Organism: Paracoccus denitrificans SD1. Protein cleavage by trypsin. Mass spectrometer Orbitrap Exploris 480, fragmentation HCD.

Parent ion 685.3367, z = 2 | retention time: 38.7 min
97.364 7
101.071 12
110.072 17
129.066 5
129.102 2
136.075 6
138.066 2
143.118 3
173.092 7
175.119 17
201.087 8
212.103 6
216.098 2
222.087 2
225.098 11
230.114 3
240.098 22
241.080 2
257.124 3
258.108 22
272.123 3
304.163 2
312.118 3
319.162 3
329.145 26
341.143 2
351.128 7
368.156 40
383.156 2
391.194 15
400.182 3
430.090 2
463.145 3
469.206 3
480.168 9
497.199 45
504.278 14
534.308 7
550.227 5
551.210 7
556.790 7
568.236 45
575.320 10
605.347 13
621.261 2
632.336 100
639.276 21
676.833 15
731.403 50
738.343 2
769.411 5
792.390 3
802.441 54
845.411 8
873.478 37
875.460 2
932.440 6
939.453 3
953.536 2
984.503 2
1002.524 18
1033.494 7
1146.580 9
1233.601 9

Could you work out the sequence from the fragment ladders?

With a charge of 2+, the precursor at m/z 685.3367 amounts to 1368.659 Da as a neutral molecule.

Reading from the C-terminal end, the y series starts at water plus a proton (19.018):
y1 175.119: +156.101 = R
y2 304.163: +129.044 = E
y3 391.194: +87.031 = S
y4 504.278: +113.084 = L/I
y5 575.320: +71.042 = A
y6 632.336: +57.016 = G
y7 731.403: +99.067 = V
y8 802.441: +71.038 = A
y9 873.478: +71.037 = A
y10 1002.524: +129.046 = E
How far from the last y ion to MH+? 367.14 = an open gap

Start at 1.007 (a proton) and follow the b series from the N-terminus:
b(n) 240.098: +239.091 = an open gap
b(n) 368.156: +128.058 = Q
b(n) 497.199: +129.043 = E
b(n) 568.236: +71.037 = A
b(n) 639.276: +71.040 = A
b(n) 738.343: +99.067 = V

These singly charged ions give only part of the sequence: <239.091>QEAAVGALSER. L = Leu or Ile.

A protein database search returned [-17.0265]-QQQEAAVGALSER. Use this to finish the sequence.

239.091 = [-17.0265]-QQ (calculated 239.091)
The peptide's calculated mass is 1368.663 Da.

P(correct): 99%
Explained peaks:
101.07  imm(Q)
129.07  GA internal
173.09  EA-CO internal
175.12  y1
201.09  EA internal
212.10  a2
222.09  b2-H2O
230.11  QE-CO internal
240.10  b2
257.12  QQ internal
258.11  QE internal
272.12  EAA internal
304.16  y2
329.15  QEA internal
351.13  b3-NH3
368.16  b3
391.19  y3
400.18  QEAA internal
469.21  a4
480.17  b4-NH3
497.20  b4
504.28  y4
550.23  b5-H2O
551.21  b5-NH3
556.79  y11-H2O++
568.24  b5
575.32  y5
621.26  b6-H2O
632.34  y6
639.28  b6
731.40  y7
738.34  b7
802.44  y8
873.48  y9
984.50  y10-H2O
1002.52  y10